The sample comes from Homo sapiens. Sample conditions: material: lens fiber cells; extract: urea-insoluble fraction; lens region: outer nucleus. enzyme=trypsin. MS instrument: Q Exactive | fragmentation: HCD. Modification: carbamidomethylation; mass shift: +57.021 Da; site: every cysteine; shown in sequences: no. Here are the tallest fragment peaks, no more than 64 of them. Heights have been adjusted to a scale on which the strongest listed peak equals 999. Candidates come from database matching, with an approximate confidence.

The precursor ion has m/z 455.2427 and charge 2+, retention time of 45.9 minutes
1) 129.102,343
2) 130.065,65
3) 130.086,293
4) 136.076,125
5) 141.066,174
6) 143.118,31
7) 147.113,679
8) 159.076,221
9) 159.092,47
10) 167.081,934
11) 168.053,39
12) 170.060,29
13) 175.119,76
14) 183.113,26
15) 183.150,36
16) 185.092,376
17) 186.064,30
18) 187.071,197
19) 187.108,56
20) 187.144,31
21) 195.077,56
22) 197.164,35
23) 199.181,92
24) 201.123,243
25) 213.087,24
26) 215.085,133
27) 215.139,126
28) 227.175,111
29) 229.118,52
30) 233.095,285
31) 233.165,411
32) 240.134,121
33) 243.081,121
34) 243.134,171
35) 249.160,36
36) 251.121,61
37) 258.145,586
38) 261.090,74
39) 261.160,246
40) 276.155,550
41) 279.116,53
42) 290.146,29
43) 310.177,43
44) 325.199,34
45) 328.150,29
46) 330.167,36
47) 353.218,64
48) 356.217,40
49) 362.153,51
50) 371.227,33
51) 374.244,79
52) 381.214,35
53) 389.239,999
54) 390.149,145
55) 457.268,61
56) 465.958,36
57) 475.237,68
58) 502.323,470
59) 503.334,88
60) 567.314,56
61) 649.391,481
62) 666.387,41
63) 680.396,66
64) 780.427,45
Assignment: EMFILEK
Estimated confidence: 99%
Mods: none
Formula: C42H68N8O12S
Error: +3.4 ppm
Explained intensity: 63%
Backbone bonds with an ion: 6 of 6
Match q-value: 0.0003
From protein: Beta-crystallin B1 (CRYBB1, P53674)
Residues: 112-118
Protein's organism: Homo sapiens
Observed mass: 908.471 Da
Cleavage: one end was not made by the enzyme
Residues the ladder does not order: none
Explained peaks:
147.113,y1
276.155,y2
389.239,y3
502.323,y4
649.391,y5
325.199,y5++
780.427,y6
261.090,b2
129.102,y1-H2O
130.086,y1-NH3
258.145,y2-H2O
371.227,y3-H2O
243.081,b2-H2O
390.149,b3-H2O
233.095,a2
199.181,internal IL-CO
215.139,internal LE-CO
227.175,internal IL
233.165,internal FI-CO
243.134,internal LE
251.121,internal MF-CO
261.160,internal FI
279.116,internal MF
356.217,internal ILE
374.244,internal FIL